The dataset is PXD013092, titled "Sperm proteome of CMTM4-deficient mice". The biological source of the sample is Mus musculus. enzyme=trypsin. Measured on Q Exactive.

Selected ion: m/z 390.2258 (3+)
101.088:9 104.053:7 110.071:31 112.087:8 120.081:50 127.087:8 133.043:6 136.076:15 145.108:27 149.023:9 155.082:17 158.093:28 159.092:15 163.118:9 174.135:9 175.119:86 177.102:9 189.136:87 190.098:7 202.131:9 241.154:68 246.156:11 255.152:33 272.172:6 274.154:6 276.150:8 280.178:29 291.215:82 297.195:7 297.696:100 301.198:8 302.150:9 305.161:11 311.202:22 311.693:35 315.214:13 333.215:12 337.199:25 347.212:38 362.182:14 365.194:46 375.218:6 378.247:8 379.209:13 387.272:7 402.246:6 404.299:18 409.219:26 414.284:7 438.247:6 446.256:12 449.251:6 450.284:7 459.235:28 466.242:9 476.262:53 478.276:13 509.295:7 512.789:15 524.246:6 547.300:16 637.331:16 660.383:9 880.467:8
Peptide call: ALGHPAMLSK[iTRAQ4plex] (prob. 95%)
Molecular formula: C49[13C]3H89N14[15N]O13S
Cleavages seen: 5 of 9
Source protein: Ubiquitin carboxyl-terminal hydrolase 9X (Usp9x, P70398)
Position in protein: 1703-1712
Protein's organism: Mus musculus
Observed mass: 1167.656 Da
Stretches of unproven order: A1-H4, M7-L8
Explained peaks: 104.053: M immonium | 110.071: H immonium | 145.108: tag ion | 274.154: b6(2+) | 291.215: y1 | 311.693: y4(2+) | 347.212: y5(2+) | 378.247: y2 | 379.209: b4 | 476.262: b5 | 547.300: b6